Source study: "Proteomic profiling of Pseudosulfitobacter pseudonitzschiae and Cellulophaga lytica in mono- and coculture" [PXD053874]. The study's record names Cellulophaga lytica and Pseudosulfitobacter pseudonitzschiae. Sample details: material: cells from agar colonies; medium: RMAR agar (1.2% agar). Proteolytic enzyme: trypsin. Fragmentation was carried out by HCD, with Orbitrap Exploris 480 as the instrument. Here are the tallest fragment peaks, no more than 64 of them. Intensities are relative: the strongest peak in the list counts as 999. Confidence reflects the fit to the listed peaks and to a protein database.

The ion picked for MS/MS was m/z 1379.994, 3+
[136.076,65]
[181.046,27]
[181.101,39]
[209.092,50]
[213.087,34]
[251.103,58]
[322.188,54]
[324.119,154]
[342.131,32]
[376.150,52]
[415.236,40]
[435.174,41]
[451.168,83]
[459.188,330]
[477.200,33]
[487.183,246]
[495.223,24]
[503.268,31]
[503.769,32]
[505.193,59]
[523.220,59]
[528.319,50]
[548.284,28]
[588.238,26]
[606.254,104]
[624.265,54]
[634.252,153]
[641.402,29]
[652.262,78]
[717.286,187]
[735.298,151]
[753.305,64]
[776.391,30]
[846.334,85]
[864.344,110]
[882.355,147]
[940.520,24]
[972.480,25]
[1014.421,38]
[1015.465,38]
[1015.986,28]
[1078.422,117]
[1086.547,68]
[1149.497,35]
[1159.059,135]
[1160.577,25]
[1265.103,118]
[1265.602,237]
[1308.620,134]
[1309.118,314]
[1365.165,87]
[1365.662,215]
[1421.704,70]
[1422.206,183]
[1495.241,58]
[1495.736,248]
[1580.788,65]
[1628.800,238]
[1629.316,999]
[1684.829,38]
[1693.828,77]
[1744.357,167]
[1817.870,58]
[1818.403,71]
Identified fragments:
imm. Y: 136.076
b(2)-18: 209.092
y(2): 322.188
b(3)-18: 324.119
b(3): 342.131
PDY internal: 376.150
PGLF internal: 415.236
a(4): 477.200
b(4)-18: 487.183
y(8)^2+: 503.268
y(8)^2+ 13C: 503.769
b(4): 505.193
PDYF internal: 523.220
PGLFL internal: 528.319
y(4): 548.284
a(5): 624.265
b(5)-18: 634.252
PGLFLL internal: 641.402
b(5): 652.262
b(6)-18: 735.298
b(6): 753.305
y(13)^2+: 776.391
b(7)-18: 864.344
b(7): 882.355
b(10): 1149.497
y(19)^2+: 1159.059
y(21)^2+: 1265.103
y(21)^2+ 13C: 1265.602
y(22)^2+: 1308.620
y(22)^2+ 13C: 1309.118
y(23)^2+: 1365.165
y(23)^2+ 13C: 1365.662
y(24)^2+: 1421.704
y(24)^2+ 13C: 1422.206
y(25)^2+: 1495.241
y(28)^2+: 1628.800
y(29)-17^2+: 1684.829
Assignment: EPDYFTEPGLFLLSPDSTVYWESIQSMPFGRPEFR [strong]
Formula: C193H273N43O57S | Calculated monoisotopic mass: 4136.9506 Da | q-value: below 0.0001 | Protein: Alkyl hydroperoxide reductase/ Thiol specific antioxidant/ Mal allergen (Celly_2836, F0RBK3)